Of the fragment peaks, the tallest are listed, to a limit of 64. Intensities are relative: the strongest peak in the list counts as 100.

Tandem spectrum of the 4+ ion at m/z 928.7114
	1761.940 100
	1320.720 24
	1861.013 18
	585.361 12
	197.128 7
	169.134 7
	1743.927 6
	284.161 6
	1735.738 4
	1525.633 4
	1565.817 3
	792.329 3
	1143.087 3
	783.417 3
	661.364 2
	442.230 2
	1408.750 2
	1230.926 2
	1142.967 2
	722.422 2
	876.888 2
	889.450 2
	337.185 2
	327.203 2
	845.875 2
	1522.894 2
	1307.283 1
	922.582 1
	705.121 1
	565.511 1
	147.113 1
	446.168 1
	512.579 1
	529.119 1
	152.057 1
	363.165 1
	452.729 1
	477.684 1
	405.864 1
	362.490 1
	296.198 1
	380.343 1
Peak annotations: 147.113 y1, 169.134 internal VP-CO, 197.128 internal VP, 284.161 internal PVS, 296.198 internal VVP, 327.203 internal GLGV, 363.165 b4, 442.230 internal PVSAS, 585.361 y5, 722.422 y6, 783.417 y15++, 1320.720 y12, 1525.633 b15, 1565.817 y15, 1735.738 b18-NH3, 1743.927 y17-H2O, 1761.940 y17, 1861.013 y18
Proposed peptide: GTGFNQNNGTGSENFGLGVVPVSASPSSVEVHPVLEK (0.90)
Formula: C161H251N45O56 | Calculated monoisotopic mass: 3710.8176 Da | Error: -0.3 ppm | Matched intensity: 84% | From protein: YTH domain-containing family protein 3 (Ythdf3, Q8BYK6) | Protein positions: 361-397 | Taxon: Mus musculus | Residues whose order the peaks leave open: G1-F4, N5-F15, G16-V19, P21-V22, S23-S25, P26-V31, P33-E36

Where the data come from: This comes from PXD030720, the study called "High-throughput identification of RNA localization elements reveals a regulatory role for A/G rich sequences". The sample was obtained from Mus musculus. Sample details: material: RNA pull-down eluate from differentiated neuronal cell lysate; extract: desthiobiotinylated RNA affinity purification. Digestion protease: trypsin. Acquired on Q Exactive HF. Charge deconvolution was applied to those fragments whose charge was readable.